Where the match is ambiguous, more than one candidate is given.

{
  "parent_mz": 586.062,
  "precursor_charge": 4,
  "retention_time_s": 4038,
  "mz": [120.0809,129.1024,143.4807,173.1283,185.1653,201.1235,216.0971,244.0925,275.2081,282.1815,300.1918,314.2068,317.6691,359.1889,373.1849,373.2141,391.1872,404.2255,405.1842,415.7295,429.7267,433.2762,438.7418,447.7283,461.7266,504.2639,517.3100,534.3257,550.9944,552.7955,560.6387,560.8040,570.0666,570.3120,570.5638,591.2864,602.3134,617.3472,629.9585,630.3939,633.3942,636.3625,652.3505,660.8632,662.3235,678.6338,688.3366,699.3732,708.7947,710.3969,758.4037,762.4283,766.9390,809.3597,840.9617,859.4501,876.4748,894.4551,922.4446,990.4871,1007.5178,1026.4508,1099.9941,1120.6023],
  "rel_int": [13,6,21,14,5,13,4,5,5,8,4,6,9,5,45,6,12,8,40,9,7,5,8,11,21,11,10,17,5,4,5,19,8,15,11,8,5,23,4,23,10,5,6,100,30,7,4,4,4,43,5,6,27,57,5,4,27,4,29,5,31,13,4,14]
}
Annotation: 275.21 -> y2 | 433.28 -> y4 | 534.33 -> y5 | 633.39 -> y6 | 762.43 -> y7 | 876.47 -> y8 | 438.74 -> y8^2 | 1007.52 -> y9 | 504.26 -> y9^2 | 1120.60 -> y10 | 560.80 -> y10^2 | 617.35 -> y11^2 | 660.86 -> y12^2 | 710.40 -> y13^2 | 766.94 -> y14^2 | 560.64 -> y15^3 | 591.29 -> b5 | 662.32 -> b6 | 809.36 -> b7 | 405.18 -> b7^2 | 922.44 -> b8 | 461.73 -> b8^2 | 859.45 -> y8-NH3 | 990.49 -> y9-NH3 | 652.35 -> y12-NH3^2 | 602.31 -> b11-H2O^2 | 129.10 -> a2 | 894.46 -> a8 | 173.13 -> internal SL-CO | 201.12 -> internal SL | 216.10 -> internal NE-CO | 244.09 -> internal NE | 282.18 -> internal IVS-H2O | 300.19 -> internal IVS | 314.21 -> internal SLL
Suggested sequence: GVRDYAM(ox)IVSLLMNEVTSAKK (almost certain, 99%)
Modified residues: oxidation on M7; Monoisotopic mass: 2340.2181 Da; Share of listed intensity explained: 69%; Bond coverage: 14 of 20; Protein match: Chromosome condensation protein dpy-27 (dpy-27, P48996); Protein positions: 1143-1163; Protein's organism: Caenorhabditis elegans; Neutral mass: 2340.219 Da

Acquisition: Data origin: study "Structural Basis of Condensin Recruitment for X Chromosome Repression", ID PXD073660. Species sampled: Caenorhabditis elegans. Sample details: treatment: BS3 cross-linking; dose: 0.5 mM BS3; extract: in-gel trypsin digest of cross-linked bands. Digestion enzyme: trypsin. Instrument: Orbitrap Ascend.